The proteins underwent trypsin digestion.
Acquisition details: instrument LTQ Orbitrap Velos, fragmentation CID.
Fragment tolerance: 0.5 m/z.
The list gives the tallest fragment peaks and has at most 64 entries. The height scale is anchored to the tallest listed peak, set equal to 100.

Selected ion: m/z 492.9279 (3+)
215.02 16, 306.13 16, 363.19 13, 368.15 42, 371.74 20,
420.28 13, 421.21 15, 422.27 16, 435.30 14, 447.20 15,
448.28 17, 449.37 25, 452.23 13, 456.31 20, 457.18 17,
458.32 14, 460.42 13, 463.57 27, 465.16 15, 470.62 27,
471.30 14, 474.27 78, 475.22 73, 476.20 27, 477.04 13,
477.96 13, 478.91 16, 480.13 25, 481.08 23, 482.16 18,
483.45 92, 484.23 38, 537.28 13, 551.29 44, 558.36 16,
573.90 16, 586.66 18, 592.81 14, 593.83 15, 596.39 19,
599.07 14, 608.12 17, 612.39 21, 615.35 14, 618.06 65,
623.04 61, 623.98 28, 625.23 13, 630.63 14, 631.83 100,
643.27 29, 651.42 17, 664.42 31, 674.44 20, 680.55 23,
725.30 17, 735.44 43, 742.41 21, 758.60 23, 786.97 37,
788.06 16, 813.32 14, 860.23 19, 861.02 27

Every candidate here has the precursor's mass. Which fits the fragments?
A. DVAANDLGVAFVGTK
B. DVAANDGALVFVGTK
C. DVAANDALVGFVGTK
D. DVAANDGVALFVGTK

Answer: D (DVAANDGVALFVGTK). Matched b and y fragment ions: 6 for A, 7 for B, 7 for C and 12 for D.

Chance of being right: 0.99
Peak identities:
| m/z | ion |
|---|---|
| 215.02 | b2 |
| 368.15 | y7++ |
| 371.74 | b8++ |
| 471.30 | b5 |
| 537.28 | b11++ |
| 551.29 | y5 |
| 596.39 | y12++ |
| 615.35 | b13++ |
| 631.83 | y13++ |
| 643.27 | b7 |
| 664.42 | y6 |
| 735.44 | y7 |
| 742.41 | b8 |
| 813.32 | b9 |